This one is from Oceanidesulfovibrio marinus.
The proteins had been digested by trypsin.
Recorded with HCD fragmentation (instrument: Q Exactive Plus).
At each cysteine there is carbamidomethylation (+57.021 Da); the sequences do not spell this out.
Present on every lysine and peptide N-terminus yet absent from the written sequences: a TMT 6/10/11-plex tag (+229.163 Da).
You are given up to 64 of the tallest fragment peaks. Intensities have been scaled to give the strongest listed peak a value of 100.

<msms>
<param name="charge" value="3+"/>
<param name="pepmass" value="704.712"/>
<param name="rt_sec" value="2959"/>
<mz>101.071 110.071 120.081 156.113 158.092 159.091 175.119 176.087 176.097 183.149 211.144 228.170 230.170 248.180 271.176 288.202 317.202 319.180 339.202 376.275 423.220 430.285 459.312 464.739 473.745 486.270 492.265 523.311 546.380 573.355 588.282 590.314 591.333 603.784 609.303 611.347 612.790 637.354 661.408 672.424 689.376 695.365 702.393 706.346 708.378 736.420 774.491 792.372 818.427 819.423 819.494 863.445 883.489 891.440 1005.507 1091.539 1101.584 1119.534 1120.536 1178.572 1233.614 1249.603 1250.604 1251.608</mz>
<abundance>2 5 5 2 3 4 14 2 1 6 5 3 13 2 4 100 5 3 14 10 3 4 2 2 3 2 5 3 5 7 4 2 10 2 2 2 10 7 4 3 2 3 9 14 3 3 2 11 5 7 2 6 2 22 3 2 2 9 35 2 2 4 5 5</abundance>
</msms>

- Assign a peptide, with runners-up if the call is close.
  DQDFGVPLQFVNM(ox)K
Certainty: 99%
Other candidates: -

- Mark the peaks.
  101.071 = imm. Q, 120.081 = imm. F, 230.170 = tag ion, 317.202 = a1, 319.180 = y3^2, 376.275 = y1, 459.312 = y2-CH4SO, 523.311 = y2, 573.355 = y3-CH4SO, 588.282 = b3, 611.347 = y8^2, 637.354 = y3, 672.424 = y4-CH4SO, 736.420 = y4, 792.372 = b5, 819.494 = y5-CH4SO, 863.445 = a6, 883.489 = y5, 891.440 = b6, 1101.584 = b8
Another precursor seems to contribute: SICDLWDLR, charge 2, m/z 703.87; its peaks: 175.119 = y1, 288.202 = y2, 430.285 = b2, 590.314 = b3, 702.393 = y5, 818.427 = b5, 1119.534 = b7